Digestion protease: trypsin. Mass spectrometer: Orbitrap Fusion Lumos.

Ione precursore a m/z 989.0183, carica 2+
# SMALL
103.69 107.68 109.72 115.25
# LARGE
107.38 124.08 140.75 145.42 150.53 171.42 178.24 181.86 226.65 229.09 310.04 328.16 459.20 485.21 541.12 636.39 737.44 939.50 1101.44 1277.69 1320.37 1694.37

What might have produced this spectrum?
1. NNVMLQPLQSDTPYK(tmt) (confidence 0.99)

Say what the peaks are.
229.09  b2
328.16  b3
459.20  b4
636.39  y3
737.44  y4
939.50  y6
1277.69  y9

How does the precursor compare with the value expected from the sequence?
Taking 989.0193 as the calculated m/z, the error equals -1.0 ppm.

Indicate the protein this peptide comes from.
Collagen type XII alpha 1 chain (COL12A1, A0ABI7XGY5), residues 2077 to 2091.

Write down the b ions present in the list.
b2, b3 and b4.

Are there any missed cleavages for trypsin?
Zero missed sites.